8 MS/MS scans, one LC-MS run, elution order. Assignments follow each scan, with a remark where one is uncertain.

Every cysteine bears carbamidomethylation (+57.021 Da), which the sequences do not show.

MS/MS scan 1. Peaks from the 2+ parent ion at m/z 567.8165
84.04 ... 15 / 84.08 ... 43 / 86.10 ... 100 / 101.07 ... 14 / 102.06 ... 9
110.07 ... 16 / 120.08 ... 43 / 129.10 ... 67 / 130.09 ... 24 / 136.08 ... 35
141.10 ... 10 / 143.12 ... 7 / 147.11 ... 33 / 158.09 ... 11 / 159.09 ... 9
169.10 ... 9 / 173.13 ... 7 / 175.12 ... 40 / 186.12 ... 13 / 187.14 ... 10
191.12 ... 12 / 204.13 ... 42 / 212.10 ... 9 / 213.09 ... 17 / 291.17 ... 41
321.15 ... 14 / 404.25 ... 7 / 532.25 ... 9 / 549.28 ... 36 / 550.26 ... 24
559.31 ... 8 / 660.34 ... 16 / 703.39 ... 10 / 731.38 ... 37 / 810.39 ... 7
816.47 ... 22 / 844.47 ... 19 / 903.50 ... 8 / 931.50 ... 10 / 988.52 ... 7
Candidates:
  RNELFALSGK: 0.99
Formula: C50H83N15O15; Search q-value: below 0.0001; Observed mass: 1133.618 Da; Order not fixed by the main ion series: R1-F5
Peak annotations: 84.04 (E-18 immonium), 84.08 (K-17 immonium), 86.10 (L/I immonium), 102.06 (E immonium), 120.08 (F immonium), 129.10 (y1-18), 130.09 (y1-17), 147.11 (y1), 186.12 (y2-18), 204.13 (y2), 291.17 (y3), 404.25 (y4), 660.34 (b5), 703.39 (a6), 731.38 (b6), 816.47 (a7), 844.47 (b7), 903.50 (a8), 931.50 (b8), 988.52 (b9)

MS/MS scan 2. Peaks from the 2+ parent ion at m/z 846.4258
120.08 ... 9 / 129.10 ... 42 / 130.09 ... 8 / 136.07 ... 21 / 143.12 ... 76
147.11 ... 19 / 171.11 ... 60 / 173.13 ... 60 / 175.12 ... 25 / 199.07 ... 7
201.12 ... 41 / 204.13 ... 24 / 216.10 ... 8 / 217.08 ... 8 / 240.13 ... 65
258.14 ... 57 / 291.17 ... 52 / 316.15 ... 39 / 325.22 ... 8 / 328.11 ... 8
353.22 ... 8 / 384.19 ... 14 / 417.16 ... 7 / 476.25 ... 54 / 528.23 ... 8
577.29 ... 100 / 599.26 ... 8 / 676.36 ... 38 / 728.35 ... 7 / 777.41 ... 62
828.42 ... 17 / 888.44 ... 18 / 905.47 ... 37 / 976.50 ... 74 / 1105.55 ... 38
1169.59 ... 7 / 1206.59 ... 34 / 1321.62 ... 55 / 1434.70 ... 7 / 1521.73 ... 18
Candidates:
  AVSIDTEAQTVTGQSGK: 0.99
Formula: C69H118N20O29; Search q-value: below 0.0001; Observed mass: 1690.837 Da; Order not fixed by the main ion series: A1-V2, G13-Q14
Peak annotations: 129.10 (y1-18), 130.09 (y1-17), 143.12 (a2), 147.11 (y1), 171.11 (b2), 173.13 (internal SI-28), 199.07 (internal DT-18), 201.12 (internal SI), 204.13 (y2), 216.10 (internal QS), 217.08 (internal DT), 240.13 (b3-18), 258.14 (b3), 291.17 (y3), 316.15 (internal SID), 353.22 (b4-18), 417.16 (internal DTEA), 476.25 (y5), 577.29 (y6), 676.36 (y7), 777.41 (y8), 888.44 (y9-17), 905.47 (y9), 976.50 (y10), 1105.55 (y11), 1206.59 (y12), 1321.62 (y13), 1434.70 (y14), 1521.73 (y15)

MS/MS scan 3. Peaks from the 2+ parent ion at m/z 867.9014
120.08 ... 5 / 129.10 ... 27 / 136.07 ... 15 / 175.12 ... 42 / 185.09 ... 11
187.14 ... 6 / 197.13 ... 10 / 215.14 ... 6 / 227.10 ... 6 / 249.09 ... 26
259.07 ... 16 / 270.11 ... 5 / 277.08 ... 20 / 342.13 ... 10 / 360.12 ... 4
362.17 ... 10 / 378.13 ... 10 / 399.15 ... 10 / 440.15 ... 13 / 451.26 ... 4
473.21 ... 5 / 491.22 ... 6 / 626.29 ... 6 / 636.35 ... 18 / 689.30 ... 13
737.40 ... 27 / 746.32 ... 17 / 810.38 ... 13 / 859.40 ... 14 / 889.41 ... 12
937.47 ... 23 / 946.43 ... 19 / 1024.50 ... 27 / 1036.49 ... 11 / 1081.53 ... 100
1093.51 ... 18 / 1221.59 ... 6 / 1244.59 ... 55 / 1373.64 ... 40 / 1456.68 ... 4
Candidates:
  LTM(+15.99)EYGSAETGQYLR: 0.99
Formula: C74H115N19O27S; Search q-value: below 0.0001; Observed mass: 1733.788 Da; Order not fixed by the main ion series: L1-T2, A8-E9, G11-Q12, Y13-L14
Peak annotations: 136.07 (Y immonium), 175.12 (y1), 187.14 (a2), 197.13 (b2-18), 215.14 (b2), 249.09 (internal TM(+15.99)), 259.07 (internal M(+15.99)E-18), 277.08 (internal M(+15.99)E), 360.12 (internal TM(+15.99)E-18), 362.17 (b3), 378.13 (internal TM(+15.99)E), 440.15 (internal M(+15.99)EY), 451.26 (y3), 473.21 (b4-18), 491.22 (b4), 636.35 (y5), 737.40 (y6), 859.40 (p-17(2+)), 937.47 (y8), 1024.50 (y9), 1081.53 (y10), 1244.59 (y11), 1373.64 (y12)

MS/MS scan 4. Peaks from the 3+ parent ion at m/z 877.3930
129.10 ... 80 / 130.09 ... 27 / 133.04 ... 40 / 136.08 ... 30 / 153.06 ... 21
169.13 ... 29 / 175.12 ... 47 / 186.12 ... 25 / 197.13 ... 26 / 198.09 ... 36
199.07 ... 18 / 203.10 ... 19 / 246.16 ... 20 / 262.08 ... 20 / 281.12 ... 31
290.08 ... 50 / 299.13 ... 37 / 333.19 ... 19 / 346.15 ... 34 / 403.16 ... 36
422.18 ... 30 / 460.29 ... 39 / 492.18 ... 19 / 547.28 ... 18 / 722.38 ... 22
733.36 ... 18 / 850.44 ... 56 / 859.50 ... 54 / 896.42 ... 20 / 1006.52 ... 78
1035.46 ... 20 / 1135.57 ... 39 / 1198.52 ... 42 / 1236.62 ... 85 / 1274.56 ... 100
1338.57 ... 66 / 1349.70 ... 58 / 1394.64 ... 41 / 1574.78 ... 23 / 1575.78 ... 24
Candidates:
  TTCELIASACGKPVETVM(+15.99)EDCSR: 0.60
  another sequence or form: 0.40
Observed mass: 2629.157 Da
Peak annotations: 133.04 (C(cam) immonium), 175.12 (y1), 203.10 (b2), 422.18 (y3), 492.18 (b4), 1274.56 (b12-18), 1338.57 (y11)

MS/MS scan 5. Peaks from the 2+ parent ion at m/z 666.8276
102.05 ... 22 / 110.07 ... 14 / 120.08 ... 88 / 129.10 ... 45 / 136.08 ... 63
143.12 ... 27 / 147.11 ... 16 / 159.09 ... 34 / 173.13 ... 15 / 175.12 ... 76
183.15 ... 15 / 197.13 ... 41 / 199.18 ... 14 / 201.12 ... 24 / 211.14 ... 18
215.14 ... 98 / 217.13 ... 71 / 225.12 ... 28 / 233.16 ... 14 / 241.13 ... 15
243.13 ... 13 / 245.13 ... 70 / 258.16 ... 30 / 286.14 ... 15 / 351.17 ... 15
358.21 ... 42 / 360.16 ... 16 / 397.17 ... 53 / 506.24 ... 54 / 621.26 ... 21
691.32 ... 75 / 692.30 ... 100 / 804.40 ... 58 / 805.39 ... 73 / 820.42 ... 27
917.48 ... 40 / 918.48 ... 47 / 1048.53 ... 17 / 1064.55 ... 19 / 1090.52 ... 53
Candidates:
  EIGDLIADAMER: 0.99
Formula: C55H93N15O21S; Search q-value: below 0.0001; Observed mass: 1331.641 Da; Order not fixed by the main ion series: E1-I2, G3-D4, A9-E11
Peak annotations: 102.05 (a1), 175.12 (y1), 215.14 (a2), 225.12 (b2-18), 243.13 (b2), 286.14 (internal IGD), 397.17 (b4-18), 506.24 (y4), 621.26 (y5), 692.30 (y6), 805.39 (y7), 918.48 (y8), 1090.52 (y10)
Further peaks fit a co-eluting peptide: GLPFLLGCVAER/2 at m/z 666.36, with 691.32 (y6), 804.40 (y7), 917.48 (y8), 1064.55 (y9)

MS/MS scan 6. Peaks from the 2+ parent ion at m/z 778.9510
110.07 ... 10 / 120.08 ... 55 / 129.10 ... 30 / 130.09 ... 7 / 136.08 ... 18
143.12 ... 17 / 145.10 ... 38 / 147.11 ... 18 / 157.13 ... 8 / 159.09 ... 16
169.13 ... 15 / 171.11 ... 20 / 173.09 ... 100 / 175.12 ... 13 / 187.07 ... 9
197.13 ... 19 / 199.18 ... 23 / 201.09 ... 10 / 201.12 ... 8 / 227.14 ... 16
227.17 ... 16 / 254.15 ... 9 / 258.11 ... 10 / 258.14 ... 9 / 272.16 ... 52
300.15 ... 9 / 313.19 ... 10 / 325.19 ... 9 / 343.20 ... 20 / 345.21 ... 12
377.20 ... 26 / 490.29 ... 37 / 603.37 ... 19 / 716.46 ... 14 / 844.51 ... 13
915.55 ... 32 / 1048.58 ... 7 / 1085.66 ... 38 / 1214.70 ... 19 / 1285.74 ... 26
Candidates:
  TAVAEGLAQLILTEK: 0.99
Formula: C69H121N17O23; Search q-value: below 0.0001; Observed mass: 1555.887 Da; Order not fixed by the main ion series: T1-A2, G6-L7, T13-E14
Peak annotations: 129.10 (y1-18), 130.09 (y1-17), 143.12 (internal AV-28), 145.10 (a2), 147.11 (y1), 171.11 (internal AV), 173.09 (b2), 187.07 (internal EG), 199.18 (internal LI-28), 201.09 (internal AE), 227.17 (internal LI), 254.15 (b3-18), 258.11 (internal AEG), 258.14 (y2-18), 272.16 (b3), 300.15 (internal VAE), 313.19 (internal LAQ), 325.19 (b4-18), 343.20 (b4), 377.20 (y3), 490.29 (y4), 603.37 (y5), 716.46 (y6), 844.51 (y7), 915.55 (y8), 1085.66 (y10), 1214.70 (y11), 1285.74 (y12)

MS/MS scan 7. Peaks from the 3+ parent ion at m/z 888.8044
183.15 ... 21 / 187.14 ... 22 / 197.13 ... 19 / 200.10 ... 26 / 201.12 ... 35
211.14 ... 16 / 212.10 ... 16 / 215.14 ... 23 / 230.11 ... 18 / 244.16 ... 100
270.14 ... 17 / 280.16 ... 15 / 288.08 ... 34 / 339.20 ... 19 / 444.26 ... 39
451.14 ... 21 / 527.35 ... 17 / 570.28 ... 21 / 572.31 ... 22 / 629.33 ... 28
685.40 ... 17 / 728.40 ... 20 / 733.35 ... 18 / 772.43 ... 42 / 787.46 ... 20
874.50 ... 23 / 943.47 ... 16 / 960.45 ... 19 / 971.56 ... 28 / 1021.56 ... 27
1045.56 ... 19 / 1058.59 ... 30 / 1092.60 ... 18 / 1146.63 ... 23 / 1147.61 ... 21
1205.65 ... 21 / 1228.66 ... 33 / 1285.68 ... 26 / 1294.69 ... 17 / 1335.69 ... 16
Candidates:
  SLSATGAYPIGALEQFSPTIM(+15.99)VAVPK: 0.60
  another sequence or form: 0.40
Observed mass: 2663.391 Da
Peak annotations: 201.12 (b2), 212.10 (internal ATG-18), 230.11 (internal ATG), 244.16 (y2), 270.14 (b3-18), 339.20 (internal PIGA), 570.28 (b7-18), 629.33 (internal PTIM(+15.99)VA), 733.35 (b8-18), 874.50 (y8), 971.56 (y9), 1058.59 (y10), 1205.65 (y11)

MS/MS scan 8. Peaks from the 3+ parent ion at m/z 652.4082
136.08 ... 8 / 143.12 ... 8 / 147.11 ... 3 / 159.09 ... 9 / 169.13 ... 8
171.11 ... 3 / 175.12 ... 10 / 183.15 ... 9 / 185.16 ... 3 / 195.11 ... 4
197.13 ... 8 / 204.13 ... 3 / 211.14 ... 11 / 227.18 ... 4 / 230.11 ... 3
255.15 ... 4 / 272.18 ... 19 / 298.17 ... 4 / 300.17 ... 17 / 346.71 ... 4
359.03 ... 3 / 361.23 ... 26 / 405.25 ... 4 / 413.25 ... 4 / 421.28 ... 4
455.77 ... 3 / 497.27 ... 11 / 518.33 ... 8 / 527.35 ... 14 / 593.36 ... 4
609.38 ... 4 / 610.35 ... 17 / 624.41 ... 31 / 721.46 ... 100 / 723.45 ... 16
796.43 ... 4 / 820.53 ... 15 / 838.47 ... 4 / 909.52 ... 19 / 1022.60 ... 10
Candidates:
  WLLPVTQALIVPPPLLGK: 0.99
Formula: C97H159N21O21; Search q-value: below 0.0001; Observed mass: 1954.203 Da; Order not fixed by the main ion series: W1-L2, P4-V5, T6-Q7, P14-L16
Peak annotations: 143.12 (internal LG-28), 147.11 (y1), 159.09 (W immonium), 169.13 (internal PV-28), 171.11 (internal LG), 195.11 (internal PP), 197.13 (internal PV), 204.13 (y2), 227.18 (internal LL), 230.11 (internal TQ), 272.18 (a2), 298.17 (internal PVT), 300.17 (b2), 361.23 (y7(2+)), 405.25 (internal PPPL), 413.25 (b3), 421.28 (internal PPLL), 497.27 (internal PVTQA), 518.33 (internal PPPLL), 527.35 (y5), 609.38 (b5), 610.35 (internal PVTQAL), 624.41 (y6), 721.46 (y7), 820.53 (y8), 838.47 (b7), 909.52 (b8), 1022.60 (b9)

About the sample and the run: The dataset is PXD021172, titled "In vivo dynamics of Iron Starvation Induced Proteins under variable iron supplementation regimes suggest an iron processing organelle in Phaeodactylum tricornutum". This one is from Phaeodactylum tricornutum. The sample: material: cells. Digestion was done with trypsin. Source instrument: Q Exactive Plus.